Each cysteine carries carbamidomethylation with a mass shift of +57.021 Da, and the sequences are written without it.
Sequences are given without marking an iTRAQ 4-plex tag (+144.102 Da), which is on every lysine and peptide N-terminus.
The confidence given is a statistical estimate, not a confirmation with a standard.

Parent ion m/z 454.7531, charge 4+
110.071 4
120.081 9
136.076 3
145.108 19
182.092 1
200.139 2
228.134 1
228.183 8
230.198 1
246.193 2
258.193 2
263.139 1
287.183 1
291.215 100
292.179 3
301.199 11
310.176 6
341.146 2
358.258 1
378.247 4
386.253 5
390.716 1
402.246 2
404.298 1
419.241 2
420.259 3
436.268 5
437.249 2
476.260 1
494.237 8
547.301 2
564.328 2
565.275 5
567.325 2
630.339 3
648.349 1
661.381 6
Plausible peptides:
  FSDAINLIHPWSK (99%)
Modifications: only the fixed ones
Chemical formula: C80[13C]6H130N20[15N]2O21
Calculated mass: 1814.9923 Da
Share of listed intensity explained: 71%
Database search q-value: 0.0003
Protein: Tetratricopeptide repeat domain 39D (Ttc39d, Q0VF76)
Species: Mus musculus
Precursor neutral mass: 1814.983 Da
Interpreted peaks:
110.07: imm. H
120.08: imm. F
145.11: tag ion
200.14: internal IN-CO
228.13: internal IN
291.22: y1
292.18: b1
378.25: y2
390.72: y5-H2O++
494.24: b3
547.30: y3-NH3
564.33: y3
565.28: b4
661.38: y4

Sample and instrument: Source species: Mus musculus. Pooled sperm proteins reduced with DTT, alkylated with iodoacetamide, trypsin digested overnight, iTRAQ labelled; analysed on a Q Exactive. Conditions of this sample: material: sperm; itraq mix: Cmtm4 knockout and wild type. Digestion of the proteins employed trypsin. Source instrument: Q Exactive.